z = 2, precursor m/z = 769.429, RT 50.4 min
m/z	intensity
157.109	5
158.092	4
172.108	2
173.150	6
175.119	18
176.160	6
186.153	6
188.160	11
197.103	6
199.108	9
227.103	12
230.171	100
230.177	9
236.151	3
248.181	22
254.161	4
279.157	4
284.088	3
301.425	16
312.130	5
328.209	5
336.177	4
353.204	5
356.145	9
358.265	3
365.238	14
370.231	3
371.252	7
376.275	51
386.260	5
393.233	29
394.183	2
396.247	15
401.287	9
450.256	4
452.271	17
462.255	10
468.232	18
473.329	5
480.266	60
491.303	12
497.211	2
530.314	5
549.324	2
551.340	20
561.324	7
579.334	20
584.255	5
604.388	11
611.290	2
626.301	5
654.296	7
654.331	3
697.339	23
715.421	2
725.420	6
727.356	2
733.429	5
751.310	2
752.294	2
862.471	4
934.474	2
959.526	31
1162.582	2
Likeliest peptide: (+229.16)-YSVPEEIDK(+229.16) - moderate; else (+229.16)-YSVPEELDK(+229.16) - very low
Identified fragments under the best match: 199.108 is internal PE-CO; 227.103 is internal PE; 230.171 is intact tag; 356.145 is internal PEE; 358.265 is y1-H2O; 365.238 is a1; 376.275 is y1; 393.233 is b1; 452.271 is a2; 462.255 is b2-H2O; 480.266 is b2; 491.303 is y2; 551.340 is a3; 561.324 is b3-H2O; 579.334 is b3; 584.255 is internal PEEID; 604.388 is y3; 715.421 is y4-H2O; 733.429 is y4; 862.471 is y5; 934.474 is b6; 959.526 is y6; 1162.582 is b8

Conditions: The specimen is from Mus musculus. Conditions of this sample: run type: fraction series; material: hippocampus; time: 12 months of age; extract: RIPA-insoluble fraction (8 M urea, 2% SDS); tmt mix: wild type and N40K transgenic; fraction: 35. The proteins had been digested by trypsin. Mass spectrometer Q Exactive HF, fragmentation HCD.